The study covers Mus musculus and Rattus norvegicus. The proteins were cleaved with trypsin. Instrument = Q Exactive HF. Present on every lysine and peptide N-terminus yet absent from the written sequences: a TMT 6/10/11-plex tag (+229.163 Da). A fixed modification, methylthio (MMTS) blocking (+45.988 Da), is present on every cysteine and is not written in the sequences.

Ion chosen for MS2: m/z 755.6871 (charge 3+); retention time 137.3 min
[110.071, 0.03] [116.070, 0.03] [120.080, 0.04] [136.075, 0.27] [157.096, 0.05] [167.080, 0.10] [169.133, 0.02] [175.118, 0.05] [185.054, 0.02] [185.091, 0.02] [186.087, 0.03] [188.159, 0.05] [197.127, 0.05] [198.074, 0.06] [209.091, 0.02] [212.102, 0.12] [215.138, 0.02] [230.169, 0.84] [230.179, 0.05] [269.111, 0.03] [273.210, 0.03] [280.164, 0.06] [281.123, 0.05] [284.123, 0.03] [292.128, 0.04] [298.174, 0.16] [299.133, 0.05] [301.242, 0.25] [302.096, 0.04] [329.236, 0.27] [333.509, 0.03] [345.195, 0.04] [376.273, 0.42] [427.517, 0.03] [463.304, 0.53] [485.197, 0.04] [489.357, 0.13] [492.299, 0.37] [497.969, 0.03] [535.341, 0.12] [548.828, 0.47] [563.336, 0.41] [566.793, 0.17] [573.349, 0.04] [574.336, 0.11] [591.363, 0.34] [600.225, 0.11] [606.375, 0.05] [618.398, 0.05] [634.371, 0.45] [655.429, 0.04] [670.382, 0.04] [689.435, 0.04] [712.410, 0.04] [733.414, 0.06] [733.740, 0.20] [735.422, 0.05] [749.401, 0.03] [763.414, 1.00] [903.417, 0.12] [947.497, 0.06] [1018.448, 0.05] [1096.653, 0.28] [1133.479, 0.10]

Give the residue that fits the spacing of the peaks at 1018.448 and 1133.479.
The separation is 115.031, consistent with aspartate (D) at residue mass 115.027.

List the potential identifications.
VYAAEPSNADDCYQSK (confidence 0.99)

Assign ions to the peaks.
y1 = 376.273, y2 = 463.304, y3 = 591.363, y5 = 903.417, y6 = 1018.448, y7 = 1133.479, b1 = 329.236, b2 = 492.299, b3 = 563.336, b4 = 634.371, b5 = 763.414, b7 = 947.497, y3-H2O = 573.349, y3-NH3 = 574.336, a1 = 301.242, a3 = 535.341, a4 = 606.375, a5 = 735.422, int(PS-CO) = 157.096, int(PS-H2O) = 167.080, int(PS) = 185.091, int(NA) = 186.087, int(PSN-H2O) = 281.123, int(YQ) = 292.128, int(PSN) = 299.133, int(ADD) = 302.096, int(PSNAD) = 485.197, int(PSNADD) = 600.225, imm Y = 136.075, cleaved tag = 230.169